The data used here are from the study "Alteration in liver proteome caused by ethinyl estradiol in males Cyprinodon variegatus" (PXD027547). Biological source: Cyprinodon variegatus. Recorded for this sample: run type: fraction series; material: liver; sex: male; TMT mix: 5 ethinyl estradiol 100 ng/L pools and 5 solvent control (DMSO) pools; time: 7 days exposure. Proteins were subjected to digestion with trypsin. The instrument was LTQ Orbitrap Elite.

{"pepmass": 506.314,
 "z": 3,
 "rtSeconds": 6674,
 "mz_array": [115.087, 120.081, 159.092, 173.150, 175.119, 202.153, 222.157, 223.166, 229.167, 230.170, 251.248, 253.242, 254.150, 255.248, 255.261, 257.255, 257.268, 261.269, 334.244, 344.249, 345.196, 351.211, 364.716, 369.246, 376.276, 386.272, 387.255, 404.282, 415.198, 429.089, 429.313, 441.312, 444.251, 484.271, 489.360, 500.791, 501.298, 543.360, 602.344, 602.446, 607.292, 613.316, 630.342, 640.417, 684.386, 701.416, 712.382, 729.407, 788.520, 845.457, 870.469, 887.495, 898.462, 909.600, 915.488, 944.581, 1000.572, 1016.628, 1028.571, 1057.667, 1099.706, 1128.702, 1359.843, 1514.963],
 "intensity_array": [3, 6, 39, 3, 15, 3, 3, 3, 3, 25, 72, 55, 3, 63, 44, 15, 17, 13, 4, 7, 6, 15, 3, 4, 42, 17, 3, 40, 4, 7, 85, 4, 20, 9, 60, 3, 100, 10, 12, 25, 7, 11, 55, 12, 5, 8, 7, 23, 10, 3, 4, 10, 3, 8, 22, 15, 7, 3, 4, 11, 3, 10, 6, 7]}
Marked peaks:
y1 376.28
y2 489.36
y3 602.45
y4 788.52
y6 1016.63
b1 386.27
b2 501.30
b3 630.34
b4 729.41
b5 915.49
b6 1028.57
b2-NH3 484.27
b3-NH3 613.32
b4-NH3 712.38
b5-NH3 898.46
a3 602.34
a4 701.42
a5 887.50
a6 1000.57
int EVW 415.20
immonium W 159.09
tag ion 230.17
Putative peptide: (tmt)-RN(deam)EVWILK(tmt)
Conf.: 99%
Formula: C65[13C]8H119N15[15N]2O17; Bonds covered: 7 of 7; Observed mass: 1515.920 Da; Residues whose order the peaks leave open: none